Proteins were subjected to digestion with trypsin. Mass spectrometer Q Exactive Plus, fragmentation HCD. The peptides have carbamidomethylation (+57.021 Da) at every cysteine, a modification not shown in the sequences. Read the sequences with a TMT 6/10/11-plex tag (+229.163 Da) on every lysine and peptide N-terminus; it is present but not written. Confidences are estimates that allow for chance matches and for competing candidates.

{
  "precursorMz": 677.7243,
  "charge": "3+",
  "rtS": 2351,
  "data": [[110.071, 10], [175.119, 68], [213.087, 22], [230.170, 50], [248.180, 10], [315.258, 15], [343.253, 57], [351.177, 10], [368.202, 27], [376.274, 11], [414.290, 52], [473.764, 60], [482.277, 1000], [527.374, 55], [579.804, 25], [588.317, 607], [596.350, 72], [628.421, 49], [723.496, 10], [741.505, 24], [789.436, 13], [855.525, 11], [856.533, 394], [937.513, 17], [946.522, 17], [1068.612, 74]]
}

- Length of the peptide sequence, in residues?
  It has 16 residues.

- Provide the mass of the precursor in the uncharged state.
  The m/z less the proton mass (1.00728), all multiplied by 3, is 2030.151 Da.

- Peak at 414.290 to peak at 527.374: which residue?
  Observed 113.084, residue mass 113.084, matched to leucine or isoleucine (L/I).

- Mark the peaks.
  y1 175.119, int(DP) 213.087, whole tag 230.170, a1 315.258, b1 343.253, int(PNR) 368.202, b2 414.290, y8-NH3(2+) 473.764, y8(2+) 482.277, b3 527.374, y10-NH3(2+) 579.804, y10(2+) 588.317, y5 596.350, b4 628.421, b5-H2O 723.496, b5 741.505, b6 856.533, y8-NH3 946.522, b8 1068.612

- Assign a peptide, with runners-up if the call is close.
  LALTLDPDPNRPPQVR
Confidence: high

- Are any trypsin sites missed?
  There are none.